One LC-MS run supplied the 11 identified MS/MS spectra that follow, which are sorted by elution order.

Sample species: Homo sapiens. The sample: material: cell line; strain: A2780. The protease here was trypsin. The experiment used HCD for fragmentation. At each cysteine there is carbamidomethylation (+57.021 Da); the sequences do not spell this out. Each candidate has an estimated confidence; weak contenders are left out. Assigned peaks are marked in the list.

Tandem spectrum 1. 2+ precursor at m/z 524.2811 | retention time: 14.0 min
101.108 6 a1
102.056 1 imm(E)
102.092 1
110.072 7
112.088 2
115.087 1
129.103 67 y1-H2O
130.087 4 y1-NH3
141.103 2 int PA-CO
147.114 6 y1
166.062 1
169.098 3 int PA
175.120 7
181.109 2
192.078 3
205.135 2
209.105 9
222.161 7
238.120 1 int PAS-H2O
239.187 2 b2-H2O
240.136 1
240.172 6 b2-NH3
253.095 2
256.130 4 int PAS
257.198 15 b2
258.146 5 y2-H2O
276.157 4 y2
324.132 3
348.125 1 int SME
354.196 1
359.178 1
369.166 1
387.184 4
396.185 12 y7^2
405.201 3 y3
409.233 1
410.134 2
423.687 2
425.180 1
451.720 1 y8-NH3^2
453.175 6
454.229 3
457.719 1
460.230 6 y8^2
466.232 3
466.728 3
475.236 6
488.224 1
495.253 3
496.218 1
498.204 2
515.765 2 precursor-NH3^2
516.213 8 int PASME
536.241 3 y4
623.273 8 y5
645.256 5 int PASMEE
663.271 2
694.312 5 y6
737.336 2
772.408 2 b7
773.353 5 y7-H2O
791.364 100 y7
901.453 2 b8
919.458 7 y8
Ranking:
* KKPASMEEK - 0.99
Modified residues: none

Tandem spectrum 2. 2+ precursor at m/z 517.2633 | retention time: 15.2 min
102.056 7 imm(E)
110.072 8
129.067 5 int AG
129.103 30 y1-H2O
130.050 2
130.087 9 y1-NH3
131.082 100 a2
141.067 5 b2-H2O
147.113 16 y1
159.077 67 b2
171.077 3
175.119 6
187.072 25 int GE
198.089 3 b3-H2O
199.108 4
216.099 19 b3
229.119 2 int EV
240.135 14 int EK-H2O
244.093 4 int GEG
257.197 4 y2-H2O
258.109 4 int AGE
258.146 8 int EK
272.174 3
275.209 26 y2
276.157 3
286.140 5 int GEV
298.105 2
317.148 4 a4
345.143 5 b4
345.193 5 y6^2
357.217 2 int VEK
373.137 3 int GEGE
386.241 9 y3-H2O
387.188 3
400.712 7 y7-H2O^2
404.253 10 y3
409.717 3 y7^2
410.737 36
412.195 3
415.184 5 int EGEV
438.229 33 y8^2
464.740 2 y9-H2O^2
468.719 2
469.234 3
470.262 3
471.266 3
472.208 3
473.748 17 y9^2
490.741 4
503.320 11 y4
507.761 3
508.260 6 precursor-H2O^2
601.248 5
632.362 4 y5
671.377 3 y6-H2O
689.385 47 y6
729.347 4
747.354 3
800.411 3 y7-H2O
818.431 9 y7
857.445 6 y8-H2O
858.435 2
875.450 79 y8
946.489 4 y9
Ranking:
* SAGEGEVEKK - 0.99
Modified residues: none

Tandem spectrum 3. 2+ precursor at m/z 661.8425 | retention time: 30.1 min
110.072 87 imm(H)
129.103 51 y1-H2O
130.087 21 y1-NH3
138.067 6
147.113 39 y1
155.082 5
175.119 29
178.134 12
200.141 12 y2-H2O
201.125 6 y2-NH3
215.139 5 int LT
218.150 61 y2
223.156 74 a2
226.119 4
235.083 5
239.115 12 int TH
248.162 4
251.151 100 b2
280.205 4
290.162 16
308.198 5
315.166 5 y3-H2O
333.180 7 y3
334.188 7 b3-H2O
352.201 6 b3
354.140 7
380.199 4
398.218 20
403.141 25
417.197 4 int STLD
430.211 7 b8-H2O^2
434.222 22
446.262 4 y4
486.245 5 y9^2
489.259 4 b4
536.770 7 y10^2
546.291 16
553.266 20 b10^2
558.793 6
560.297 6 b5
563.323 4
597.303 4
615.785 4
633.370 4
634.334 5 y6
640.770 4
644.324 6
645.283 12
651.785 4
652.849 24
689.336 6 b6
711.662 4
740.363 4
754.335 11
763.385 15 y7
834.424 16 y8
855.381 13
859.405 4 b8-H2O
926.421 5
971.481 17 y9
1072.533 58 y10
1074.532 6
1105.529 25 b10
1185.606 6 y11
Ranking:
* HLTHAQ(deam)STLDAK - 0.99
Modified residues: deamidation on Q6

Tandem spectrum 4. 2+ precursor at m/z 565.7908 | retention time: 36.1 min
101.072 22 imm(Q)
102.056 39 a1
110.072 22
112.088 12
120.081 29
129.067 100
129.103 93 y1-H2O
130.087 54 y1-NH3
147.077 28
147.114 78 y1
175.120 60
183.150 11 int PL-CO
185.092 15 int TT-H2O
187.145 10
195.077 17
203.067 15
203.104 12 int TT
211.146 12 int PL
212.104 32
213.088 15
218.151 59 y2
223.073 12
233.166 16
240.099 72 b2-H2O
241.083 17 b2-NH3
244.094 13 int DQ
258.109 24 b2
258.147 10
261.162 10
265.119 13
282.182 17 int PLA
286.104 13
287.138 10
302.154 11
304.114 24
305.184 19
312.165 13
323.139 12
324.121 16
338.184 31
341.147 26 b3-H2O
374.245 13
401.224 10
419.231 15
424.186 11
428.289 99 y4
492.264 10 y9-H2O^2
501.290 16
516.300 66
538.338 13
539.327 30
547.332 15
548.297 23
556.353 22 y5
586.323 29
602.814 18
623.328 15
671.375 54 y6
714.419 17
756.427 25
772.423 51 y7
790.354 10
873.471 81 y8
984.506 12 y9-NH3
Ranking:
* EQTTDQPLAK - 0.99
Modified residues: none

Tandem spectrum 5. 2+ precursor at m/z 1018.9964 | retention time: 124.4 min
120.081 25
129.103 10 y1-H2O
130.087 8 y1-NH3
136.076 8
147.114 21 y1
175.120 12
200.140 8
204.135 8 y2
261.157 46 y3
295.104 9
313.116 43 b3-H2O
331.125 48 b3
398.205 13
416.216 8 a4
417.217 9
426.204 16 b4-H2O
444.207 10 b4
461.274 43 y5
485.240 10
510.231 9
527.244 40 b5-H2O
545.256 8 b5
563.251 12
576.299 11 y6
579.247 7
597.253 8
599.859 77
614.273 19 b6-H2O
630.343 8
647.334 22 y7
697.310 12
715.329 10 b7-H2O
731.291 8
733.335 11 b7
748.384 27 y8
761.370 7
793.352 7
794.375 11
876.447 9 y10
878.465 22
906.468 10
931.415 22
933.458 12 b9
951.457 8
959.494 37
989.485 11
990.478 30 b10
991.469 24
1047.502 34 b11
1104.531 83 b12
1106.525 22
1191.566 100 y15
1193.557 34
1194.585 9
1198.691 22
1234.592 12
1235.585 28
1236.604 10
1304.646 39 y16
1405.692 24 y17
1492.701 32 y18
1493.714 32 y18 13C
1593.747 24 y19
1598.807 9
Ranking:
* ESNLTSTLSGGGGGATADSLGGK - 0.99
Modified residues: none

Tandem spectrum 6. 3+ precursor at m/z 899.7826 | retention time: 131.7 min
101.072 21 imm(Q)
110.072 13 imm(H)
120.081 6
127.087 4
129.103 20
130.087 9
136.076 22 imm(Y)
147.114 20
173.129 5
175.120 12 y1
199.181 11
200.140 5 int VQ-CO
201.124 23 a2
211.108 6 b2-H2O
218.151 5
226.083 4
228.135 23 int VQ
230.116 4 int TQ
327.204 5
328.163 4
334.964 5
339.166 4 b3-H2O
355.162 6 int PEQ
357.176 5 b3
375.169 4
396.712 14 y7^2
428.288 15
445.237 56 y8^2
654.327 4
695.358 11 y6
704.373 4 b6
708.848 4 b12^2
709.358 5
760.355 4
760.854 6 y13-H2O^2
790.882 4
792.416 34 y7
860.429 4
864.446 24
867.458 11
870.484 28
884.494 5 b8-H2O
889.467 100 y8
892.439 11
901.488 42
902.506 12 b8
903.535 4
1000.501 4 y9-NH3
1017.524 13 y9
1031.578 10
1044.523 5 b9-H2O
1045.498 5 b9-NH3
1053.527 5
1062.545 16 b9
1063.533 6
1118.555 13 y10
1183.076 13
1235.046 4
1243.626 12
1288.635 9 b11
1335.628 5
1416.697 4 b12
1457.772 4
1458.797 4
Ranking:
* EVQPLHVVCPEQYTQPPPAQSHR - 0.99
Modified residues: only the fixed ones

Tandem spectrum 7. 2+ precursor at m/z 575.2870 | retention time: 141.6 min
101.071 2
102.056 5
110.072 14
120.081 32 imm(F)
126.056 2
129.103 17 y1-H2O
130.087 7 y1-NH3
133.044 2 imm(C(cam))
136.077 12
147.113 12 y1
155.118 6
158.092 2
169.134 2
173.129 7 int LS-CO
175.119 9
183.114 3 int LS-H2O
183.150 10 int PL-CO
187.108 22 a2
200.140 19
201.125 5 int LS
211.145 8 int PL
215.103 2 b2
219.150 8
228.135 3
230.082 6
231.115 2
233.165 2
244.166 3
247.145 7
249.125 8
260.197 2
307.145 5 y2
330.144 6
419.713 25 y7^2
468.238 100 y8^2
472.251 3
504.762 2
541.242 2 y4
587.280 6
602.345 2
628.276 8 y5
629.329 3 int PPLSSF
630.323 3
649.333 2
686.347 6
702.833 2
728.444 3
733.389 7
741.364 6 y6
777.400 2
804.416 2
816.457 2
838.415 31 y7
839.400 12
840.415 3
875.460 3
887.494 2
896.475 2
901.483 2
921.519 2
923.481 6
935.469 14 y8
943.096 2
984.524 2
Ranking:
* DVPPLSSFCK - 0.99
Modified residues: only the fixed ones

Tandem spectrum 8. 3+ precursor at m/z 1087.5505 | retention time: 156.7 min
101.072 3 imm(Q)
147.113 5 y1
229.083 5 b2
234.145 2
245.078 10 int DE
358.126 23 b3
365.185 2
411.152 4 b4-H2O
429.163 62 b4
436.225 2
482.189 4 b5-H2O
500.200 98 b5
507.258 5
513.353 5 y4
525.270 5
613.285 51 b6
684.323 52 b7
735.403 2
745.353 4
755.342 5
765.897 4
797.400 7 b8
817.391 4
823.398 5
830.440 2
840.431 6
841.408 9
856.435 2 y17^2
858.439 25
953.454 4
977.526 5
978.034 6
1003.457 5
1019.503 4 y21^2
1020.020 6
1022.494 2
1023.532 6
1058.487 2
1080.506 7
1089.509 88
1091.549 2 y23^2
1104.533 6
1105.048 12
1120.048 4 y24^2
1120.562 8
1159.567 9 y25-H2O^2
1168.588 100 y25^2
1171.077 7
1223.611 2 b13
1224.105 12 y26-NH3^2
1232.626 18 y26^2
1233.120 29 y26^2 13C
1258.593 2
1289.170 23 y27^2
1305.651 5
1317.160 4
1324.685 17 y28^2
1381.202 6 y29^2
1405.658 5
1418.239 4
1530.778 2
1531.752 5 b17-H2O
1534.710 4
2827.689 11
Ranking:
* (ac)-ADEAALALQPGGSPSAAGADREAASSPAGEPLRK - 0.90
Modified residues: acetylation on the N-terminus

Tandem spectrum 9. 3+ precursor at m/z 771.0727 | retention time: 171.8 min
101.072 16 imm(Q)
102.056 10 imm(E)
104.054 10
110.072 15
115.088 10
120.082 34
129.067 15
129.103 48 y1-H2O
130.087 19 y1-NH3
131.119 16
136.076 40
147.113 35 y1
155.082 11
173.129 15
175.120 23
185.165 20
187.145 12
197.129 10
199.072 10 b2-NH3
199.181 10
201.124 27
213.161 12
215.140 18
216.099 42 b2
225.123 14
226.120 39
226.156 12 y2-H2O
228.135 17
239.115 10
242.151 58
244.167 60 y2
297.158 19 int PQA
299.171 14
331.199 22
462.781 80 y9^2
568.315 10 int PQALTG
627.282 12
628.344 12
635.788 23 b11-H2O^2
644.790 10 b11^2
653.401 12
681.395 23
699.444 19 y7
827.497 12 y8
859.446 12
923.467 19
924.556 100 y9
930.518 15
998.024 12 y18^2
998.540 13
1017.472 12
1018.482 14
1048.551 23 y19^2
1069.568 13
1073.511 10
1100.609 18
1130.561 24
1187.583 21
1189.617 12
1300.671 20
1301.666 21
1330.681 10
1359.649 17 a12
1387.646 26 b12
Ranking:
* TNTDQENRLESVPQALTGLPK - 0.90
Modified residues: none
Looks chimeric with: LQLGIEEDLAEPSK [z=2] - b2 242.151, y3 331.199, y9 1017.472, y10 1130.561, y11 1187.583, y12 1300.671

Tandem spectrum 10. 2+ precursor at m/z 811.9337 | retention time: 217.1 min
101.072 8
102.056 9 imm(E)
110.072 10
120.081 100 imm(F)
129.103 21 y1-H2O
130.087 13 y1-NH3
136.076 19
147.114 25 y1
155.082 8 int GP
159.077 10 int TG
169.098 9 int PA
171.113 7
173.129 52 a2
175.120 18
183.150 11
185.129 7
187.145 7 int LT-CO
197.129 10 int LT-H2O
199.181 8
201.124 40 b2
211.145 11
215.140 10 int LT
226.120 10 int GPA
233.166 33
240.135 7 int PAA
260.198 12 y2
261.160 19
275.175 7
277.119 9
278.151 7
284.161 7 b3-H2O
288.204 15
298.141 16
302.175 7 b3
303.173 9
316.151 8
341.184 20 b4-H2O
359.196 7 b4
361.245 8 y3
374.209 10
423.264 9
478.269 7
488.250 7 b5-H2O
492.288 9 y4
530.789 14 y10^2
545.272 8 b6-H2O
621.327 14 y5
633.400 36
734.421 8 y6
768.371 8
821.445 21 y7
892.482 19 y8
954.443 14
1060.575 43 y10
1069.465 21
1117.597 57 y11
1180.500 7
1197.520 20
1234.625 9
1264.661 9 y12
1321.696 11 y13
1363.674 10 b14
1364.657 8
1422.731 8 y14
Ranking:
* SLTGFGPAASIEMTLK - 0.99
Modified residues: none

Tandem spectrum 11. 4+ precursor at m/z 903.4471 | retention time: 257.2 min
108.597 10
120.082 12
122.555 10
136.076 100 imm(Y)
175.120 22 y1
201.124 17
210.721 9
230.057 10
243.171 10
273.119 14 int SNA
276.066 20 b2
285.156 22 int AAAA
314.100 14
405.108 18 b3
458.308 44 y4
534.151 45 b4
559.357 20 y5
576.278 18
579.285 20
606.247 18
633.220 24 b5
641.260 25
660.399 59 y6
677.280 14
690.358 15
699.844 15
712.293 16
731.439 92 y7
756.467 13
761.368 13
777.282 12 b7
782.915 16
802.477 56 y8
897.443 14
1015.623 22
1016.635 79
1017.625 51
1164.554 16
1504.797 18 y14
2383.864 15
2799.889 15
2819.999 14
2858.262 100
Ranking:
* DCEEVGSAGAAYAAAALGVSNAAMEDLLTAATTGILR - 0.90
Modified residues: only the fixed ones